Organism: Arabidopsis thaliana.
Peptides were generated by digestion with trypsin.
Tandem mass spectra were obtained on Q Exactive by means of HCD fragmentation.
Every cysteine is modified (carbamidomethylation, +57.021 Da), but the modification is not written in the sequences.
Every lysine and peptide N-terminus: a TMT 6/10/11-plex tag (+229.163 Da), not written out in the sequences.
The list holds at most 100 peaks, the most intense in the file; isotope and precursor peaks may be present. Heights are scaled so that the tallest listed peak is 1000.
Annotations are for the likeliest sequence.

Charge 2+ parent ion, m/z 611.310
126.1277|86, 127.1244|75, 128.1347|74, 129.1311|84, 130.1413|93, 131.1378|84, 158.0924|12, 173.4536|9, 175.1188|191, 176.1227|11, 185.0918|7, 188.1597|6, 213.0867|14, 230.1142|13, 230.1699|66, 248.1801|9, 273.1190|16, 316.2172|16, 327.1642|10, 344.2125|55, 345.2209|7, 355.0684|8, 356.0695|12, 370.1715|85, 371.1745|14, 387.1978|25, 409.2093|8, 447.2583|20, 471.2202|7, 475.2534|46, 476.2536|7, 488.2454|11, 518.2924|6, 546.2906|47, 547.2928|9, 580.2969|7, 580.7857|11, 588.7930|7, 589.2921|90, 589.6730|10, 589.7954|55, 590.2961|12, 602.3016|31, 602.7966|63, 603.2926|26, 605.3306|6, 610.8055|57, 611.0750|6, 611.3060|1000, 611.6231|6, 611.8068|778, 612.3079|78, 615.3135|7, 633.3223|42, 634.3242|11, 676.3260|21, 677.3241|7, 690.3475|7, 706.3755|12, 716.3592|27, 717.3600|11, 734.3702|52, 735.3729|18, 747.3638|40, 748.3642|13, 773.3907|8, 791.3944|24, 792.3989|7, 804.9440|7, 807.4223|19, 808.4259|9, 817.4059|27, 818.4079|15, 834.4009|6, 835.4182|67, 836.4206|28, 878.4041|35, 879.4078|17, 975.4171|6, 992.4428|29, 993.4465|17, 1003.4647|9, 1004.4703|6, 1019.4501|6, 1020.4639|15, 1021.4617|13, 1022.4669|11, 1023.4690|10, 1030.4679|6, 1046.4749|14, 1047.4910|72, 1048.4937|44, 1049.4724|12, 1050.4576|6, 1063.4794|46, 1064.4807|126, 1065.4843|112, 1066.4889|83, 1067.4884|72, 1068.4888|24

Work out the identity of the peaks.
mz,ion
126.1277,tag reporter
127.1244,tag reporter
128.1347,tag reporter
129.1311,tag reporter
130.1413,tag reporter
131.1378,tag reporter
158.0924,y1-17
175.1188,y1
176.1227,y1+i
185.0918,internal PD-28
213.0867,internal PD
230.1699,tag ion
273.1190,y2-17
316.2172,a1
344.2125,b1
370.1715,y3-17
371.1745,y3-17+i
387.1978,y3
447.2583,a2
471.2202,y4-17
475.2534,b2
476.2536,b2+i
488.2454,y4
518.2924,a3
546.2906,b3
547.2928,b3+i
589.2921,y5
590.2961,y5+i
602.3016,precursor-18^2
602.7966,precursor-17^2
603.2926,precursor-17^2+i
605.3306,a4
611.3060,precursor^2
611.8068,precursor^2+i
612.3079,precursor^2+2i
615.3135,b4-18
633.3223,b4
634.3242,b4+i
676.3260,y6
677.3241,y6+i
706.3755,a5
716.3592,b5-18
717.3600,b5-18+i
734.3702,b5
735.3729,b5+i
747.3638,y7
748.3642,y7+i
807.4223,a6
808.4259,a6+i
817.4059,b6-18
818.4079,b6-18+i
835.4182,b6
836.4206,b6+i
878.4041,y8
879.4078,y8+i
1030.4679,b8-17
1047.4910,b8
1048.4937,b8+i

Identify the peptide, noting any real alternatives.
NMASTTPDR 0.99

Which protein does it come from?
Non-specific lipid-transfer protein 2 (LTP2, Q9S7I3), residues 62 to 70 (shared; other genes: 1).

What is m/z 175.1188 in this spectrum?
m/z 175.1188 = y1; the last residue (R), charge 1+.

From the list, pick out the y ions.
y1, y3, y4, y5, y6, y7 and y8.